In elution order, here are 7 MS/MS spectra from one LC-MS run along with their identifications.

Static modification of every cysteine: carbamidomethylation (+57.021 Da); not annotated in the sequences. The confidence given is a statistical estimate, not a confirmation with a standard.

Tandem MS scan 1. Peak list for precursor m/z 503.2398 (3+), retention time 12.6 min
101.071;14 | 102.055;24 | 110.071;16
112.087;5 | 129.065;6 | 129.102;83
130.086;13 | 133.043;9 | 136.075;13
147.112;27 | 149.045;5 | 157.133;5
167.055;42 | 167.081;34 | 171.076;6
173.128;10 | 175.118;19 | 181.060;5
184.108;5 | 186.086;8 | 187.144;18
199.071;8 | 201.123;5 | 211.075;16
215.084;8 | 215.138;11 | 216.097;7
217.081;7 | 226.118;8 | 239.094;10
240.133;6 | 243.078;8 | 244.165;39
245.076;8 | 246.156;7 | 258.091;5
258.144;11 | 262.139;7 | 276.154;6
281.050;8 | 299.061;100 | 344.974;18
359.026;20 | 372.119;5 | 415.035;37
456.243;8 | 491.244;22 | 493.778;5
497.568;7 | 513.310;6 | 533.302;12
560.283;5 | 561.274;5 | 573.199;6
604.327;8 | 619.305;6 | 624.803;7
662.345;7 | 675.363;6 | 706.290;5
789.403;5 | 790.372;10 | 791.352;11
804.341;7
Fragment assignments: 101.071: a1, 102.055: immonium E, 129.102: y1-H2O, 130.086: y1-NH3, 147.112: y1, 243.078: b2-NH3, 258.144: y2-H2O, 276.154: y2, 372.119: b3-NH3, 491.244: y4, 560.283: y10^2+, 573.199: b5-H2O, 604.327: y5, 624.803: y11^2+, 675.363: y6, 789.403: y7
Hits:
* QMESDKNAISQEK: high
PTMs: none
Bonds covered: 8 of 12
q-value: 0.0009

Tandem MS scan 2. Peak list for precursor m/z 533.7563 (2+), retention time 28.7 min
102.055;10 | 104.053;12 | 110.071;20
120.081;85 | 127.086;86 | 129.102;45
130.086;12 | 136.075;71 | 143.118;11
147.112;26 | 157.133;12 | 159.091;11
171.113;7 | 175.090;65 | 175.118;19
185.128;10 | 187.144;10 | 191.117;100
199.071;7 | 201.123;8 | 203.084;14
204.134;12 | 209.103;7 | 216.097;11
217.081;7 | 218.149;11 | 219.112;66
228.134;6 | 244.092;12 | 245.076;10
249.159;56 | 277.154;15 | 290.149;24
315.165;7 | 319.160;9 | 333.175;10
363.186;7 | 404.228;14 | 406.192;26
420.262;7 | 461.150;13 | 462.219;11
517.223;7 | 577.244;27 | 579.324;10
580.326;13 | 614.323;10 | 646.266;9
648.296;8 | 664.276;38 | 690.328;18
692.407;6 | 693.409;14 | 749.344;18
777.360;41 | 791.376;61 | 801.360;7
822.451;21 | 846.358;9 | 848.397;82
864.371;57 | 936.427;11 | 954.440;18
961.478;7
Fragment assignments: 102.055: immonium E, 120.081: immonium F, 129.102: y1-H2O, 130.086: y1-NH3, 147.112: y1, 191.117: a2, 219.112: b2, 290.149: b3, 319.160: y3, 406.192: y4, 517.223: y5-H2O, 646.266: y6-H2O, 664.276: y6, 777.360: y7, 848.397: y8
Hits:
* AFALEESGDK: high
PTMs: none
Bonds covered: 6 of 9
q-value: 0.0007
Further peaks fit a co-eluting peptide: LYTIDEEGK [z=2] - 204.134: y2, 277.154: b2, 333.175: y3, 462.219: y4, 577.244: y5, 690.328: y6, 791.376: y7, 954.440: y8

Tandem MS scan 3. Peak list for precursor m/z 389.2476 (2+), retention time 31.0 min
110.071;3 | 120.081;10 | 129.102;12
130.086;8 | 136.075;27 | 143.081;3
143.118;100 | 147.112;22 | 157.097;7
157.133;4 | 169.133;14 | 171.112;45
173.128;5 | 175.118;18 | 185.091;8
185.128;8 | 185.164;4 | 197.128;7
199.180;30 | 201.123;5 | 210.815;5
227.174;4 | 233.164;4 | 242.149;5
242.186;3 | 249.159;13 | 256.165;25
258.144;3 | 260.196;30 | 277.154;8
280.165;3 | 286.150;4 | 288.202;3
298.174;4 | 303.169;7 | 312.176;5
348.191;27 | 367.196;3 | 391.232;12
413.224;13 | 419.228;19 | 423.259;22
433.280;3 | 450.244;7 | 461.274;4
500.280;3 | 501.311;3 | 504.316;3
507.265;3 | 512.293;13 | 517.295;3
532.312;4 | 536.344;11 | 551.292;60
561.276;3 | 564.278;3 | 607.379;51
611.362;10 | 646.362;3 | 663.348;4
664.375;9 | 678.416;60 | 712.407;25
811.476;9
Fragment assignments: 129.102: y1-H2O, 130.086: y1-NH3, 136.075: immonium Y, 143.081: int(AA), 143.118: a2, 147.112: y1, 157.133: int(AL-CO), 171.112: b2, 185.128: int(AL), 242.149: b3, 242.186: y2-H2O, 249.159: int(LY-CO), 256.165: int(AAL), 260.196: y2, 277.154: int(LY), 348.191: int(ALY), 419.228: int(AALY), 423.259: y3, 461.274: int(ALYI), 500.280: b5-H2O, 536.344: y4, 607.379: y5, 678.416: y6
Hits:
* VAALYIK: high
PTMs: none
Bonds covered: 6 of 6
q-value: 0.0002
Further peaks fit a co-eluting peptide: GLSPVTVVTHR [z=3] - 175.118: y1, 258.144: b3, 312.176: y2, 413.224: y3, 512.293: y4, 611.362: y5, 712.407: y6, 811.476: y7

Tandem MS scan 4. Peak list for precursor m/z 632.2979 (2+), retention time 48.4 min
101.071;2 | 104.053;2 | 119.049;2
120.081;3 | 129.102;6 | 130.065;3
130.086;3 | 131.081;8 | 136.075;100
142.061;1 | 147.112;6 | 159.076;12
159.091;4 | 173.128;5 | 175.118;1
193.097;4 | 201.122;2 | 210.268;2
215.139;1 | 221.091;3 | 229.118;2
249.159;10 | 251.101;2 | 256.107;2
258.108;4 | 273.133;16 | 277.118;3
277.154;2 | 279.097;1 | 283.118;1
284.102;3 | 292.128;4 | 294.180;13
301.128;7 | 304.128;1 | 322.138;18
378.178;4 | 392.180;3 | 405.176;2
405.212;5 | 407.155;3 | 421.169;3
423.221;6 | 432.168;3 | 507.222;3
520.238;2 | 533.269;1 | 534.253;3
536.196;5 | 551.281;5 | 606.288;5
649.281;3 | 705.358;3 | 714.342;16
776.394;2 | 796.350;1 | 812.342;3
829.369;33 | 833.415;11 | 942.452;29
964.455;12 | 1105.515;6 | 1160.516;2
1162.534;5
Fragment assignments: 101.071: immonium Q, 120.081: immonium F, 129.102: y1-H2O, 130.086: y1-NH3, 131.081: a2, 136.075: immonium Y, 147.112: y1, 159.076: b2, 193.097: int(GY-CO), 201.122: int(LD-CO), 221.091: int(GY), 229.118: int(LD), 251.101: int(DY-CO), 258.108: int(QE), 277.118: int(EF), 277.154: y2-NH3, 279.097: int(DY), 292.128: int(YQ), 294.180: y2, 304.128: b3-H2O, 322.138: b3, 392.180: int(YLD), 405.176: int(QEF), 405.212: y3-H2O, 407.155: int(DYQ), 421.169: int(YQE), 423.221: y3, 520.238: int(LDYQ), 533.269: y4-H2O, 534.253: y4-NH3, 536.196: int(DYQE), 551.281: y4, 714.342: y5, 812.342: y6-NH3, 829.369: y6, 942.452: y7, 1105.515: y8, 1162.534: y9
Hits:
* TGYLDYQEFK: high
PTMs: none
Bonds covered: 9 of 9
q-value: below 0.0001
Further peaks fit a co-eluting peptide: NWMGAVVECAK [z=2] - 301.128: b2, 378.178: y3, 432.168: b3, 507.222: y4, 606.288: y5, 705.358: y6, 776.394: y7, 833.415: y8, 964.455: y9

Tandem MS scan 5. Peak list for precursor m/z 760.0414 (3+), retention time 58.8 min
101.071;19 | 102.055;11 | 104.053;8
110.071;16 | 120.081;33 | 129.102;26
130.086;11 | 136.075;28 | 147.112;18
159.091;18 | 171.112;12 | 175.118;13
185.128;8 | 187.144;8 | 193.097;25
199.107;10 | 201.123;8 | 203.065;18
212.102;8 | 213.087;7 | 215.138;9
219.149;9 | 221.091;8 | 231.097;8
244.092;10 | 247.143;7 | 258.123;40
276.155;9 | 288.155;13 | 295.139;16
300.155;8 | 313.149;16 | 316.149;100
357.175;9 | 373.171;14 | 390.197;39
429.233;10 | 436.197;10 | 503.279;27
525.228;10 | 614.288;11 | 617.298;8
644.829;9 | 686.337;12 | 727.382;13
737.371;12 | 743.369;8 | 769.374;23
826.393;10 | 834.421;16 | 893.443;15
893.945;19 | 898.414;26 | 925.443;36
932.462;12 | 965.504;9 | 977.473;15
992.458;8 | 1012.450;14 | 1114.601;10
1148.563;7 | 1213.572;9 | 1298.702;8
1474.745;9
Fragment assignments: 104.053: immonium M, 110.071: immonium H, 175.118: y1, 203.065: b2, 288.155: a3, 295.139: int(PTN-H2O), 313.149: int(PTN), 316.149: b3, 429.233: b4, 436.197: y4, 525.228: int(PTNPD), 686.337: y6, 737.371: y7-CH4SO, 769.374: y14^2+, 826.393: y15^2+, 834.421: y8-CH4SO, 893.443: y17-CH4SO^2+, 893.945: y17-CH4SO^2+ isotope, 898.414: y8, 925.443: y17^2+, 1012.450: y9
Hits:
* SDLIPTNPDLSLNPDHIGGM(+15.99)R: high
PTMs: oxidation on M20
Bonds covered: 10 of 20
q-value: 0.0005

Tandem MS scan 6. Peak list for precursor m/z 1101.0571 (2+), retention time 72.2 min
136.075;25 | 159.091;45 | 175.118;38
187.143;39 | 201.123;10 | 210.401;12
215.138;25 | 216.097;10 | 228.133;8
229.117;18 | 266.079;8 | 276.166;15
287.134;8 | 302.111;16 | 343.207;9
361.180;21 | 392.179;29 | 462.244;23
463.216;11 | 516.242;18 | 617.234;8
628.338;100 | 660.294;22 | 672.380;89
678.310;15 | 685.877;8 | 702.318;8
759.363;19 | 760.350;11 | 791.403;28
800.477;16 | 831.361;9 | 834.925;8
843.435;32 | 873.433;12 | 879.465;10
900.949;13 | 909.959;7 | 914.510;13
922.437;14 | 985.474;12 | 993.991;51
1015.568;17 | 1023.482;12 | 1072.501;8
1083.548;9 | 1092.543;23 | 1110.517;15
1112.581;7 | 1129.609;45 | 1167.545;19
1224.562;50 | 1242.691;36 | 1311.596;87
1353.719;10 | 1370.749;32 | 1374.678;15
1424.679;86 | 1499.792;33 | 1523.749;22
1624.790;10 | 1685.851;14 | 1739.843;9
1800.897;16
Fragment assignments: 159.091: immonium W, 175.118: y1, 187.143: a2, 215.138: b2, 216.097: int(NT), 228.133: int(LN), 276.166: y2, 302.111: int(WD), 462.244: y3, 516.242: b4, 617.234: int(WDWE), 672.380: y5, 685.877: y11^2+, 702.318: b5, 800.477: y6, 831.361: b6, 834.925: y13-NH3^2+, 843.435: y13^2+, 900.949: y14^2+, 914.510: y7, 985.474: y15-NH3^2+, 993.991: y15^2+, 1015.568: y8, 1072.501: b8, 1092.543: precursor-NH3^2+, 1112.581: y9-NH3, 1129.609: y9, 1242.691: y10, 1353.719: y11-NH3, 1370.749: y11, 1499.792: y12, 1685.851: y13, 1739.843: b14, 1800.897: y14
Hits:
* TIWDWEQLNTNKPIWTR: high
PTMs: none
Bonds covered: 14 of 16
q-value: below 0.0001
Further peaks fit a co-eluting peptide: DLYANTVLSGGSTMYPGIADR [z=2] - 229.117: b2, 361.180: y3, 392.179: b3, 463.216: b4, 628.338: y6, 678.310: b6, 791.403: y7, 922.437: y8, 1023.482: y9, 1110.517: y10, 1167.545: y11, 1224.562: y12, 1311.596: y13, 1424.679: y14, 1523.749: y15, 1624.790: y16

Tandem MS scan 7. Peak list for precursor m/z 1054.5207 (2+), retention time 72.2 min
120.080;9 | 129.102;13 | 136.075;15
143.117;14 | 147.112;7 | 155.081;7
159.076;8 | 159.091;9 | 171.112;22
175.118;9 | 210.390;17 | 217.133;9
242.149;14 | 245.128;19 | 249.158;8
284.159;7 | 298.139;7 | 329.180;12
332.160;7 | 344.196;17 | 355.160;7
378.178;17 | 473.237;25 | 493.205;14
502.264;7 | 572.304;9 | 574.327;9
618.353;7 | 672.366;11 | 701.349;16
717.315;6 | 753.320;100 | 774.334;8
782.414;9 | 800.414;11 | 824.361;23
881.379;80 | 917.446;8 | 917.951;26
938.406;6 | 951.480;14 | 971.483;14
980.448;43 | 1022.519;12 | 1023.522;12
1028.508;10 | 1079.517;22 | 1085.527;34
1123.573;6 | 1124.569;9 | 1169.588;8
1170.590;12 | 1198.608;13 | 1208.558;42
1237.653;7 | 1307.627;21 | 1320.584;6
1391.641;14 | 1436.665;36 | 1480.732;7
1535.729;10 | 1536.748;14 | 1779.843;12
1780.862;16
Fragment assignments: 120.080: immonium F, 129.102: y1-H2O, 136.075: immonium Y, 143.117: a2, 147.112: y1, 159.076: int(AS), 171.112: b2, 217.133: int(PF-CO), 242.149: b3, 245.128: int(PF), 329.180: b4, 332.160: int(SPF), 344.196: int(PFV), 378.178: y3, 473.237: int(PFVE), 493.205: y4, 572.304: int(PFVEV), 672.366: b7, 701.349: int(PFVEVE), 753.320: y6, 824.361: y7, 881.379: y8, 980.448: y9, 1079.517: y10, 1208.558: y11, 1307.627: y12, 1436.665: y13, 1535.729: y14, 1779.843: y16
Hits:
* GIASPFVEVEVVGAPYDCAK: high
PTMs: only the fixed ones
Bonds covered: 15 of 19
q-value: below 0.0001
Further peaks fit a co-eluting peptide: YLDEDTIYHLQPSGSFVIGGPQGDAGLTGR [z=3] - 175.118: y1, 574.327: y6, 971.483: y10, 1028.508: y11, 1085.527: y12, 1198.608: y13, 1391.641: b11

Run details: The sample was taken from Actinia fragacea. Sample details: material: nematocysts; extract: SDT buffer protein extract, trypsin digest. Enzyme: trypsin. The data come from Q Exactive HF.